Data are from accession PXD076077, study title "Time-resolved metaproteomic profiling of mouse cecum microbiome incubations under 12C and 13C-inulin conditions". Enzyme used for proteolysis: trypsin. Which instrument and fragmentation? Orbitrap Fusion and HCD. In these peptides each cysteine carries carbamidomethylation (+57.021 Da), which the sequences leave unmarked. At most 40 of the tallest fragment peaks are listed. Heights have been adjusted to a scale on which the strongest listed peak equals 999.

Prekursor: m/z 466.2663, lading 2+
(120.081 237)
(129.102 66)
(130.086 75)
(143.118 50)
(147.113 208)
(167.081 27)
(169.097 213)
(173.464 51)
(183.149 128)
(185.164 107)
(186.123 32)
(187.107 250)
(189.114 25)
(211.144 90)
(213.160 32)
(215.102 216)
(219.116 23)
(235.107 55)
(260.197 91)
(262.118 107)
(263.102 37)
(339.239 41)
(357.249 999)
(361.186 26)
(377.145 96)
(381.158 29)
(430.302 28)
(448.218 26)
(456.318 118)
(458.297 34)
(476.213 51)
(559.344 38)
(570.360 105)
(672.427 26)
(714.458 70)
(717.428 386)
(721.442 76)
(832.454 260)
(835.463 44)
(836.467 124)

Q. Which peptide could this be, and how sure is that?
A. VDFNVPIK
Confidence in the match: 0.99

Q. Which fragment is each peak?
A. 120.081 (imm F), 129.102 (y1-H2O+), 130.086 (y1-NH3+), 147.113 (y1+), 183.149 (int. PI-CO), 187.107 (a2+), 211.144 (int. PI), 215.102 (b2+), 235.107 (int. DF-CO), 260.197 (y2+), 262.118 (int. FN), 263.102 (int. DF), 339.239 (y3-H2O+), 357.249 (y3+), 361.186 (int. FNV), 377.145 (int. DFN), 448.218 (a4+), 456.318 (y4+), 476.213 (b4+), 570.360 (y5+), 717.428 (y6+), 832.454 (y7+)

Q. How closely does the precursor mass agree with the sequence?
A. The m/z should be 466.2660 in theory, so the error is +0.6 ppm.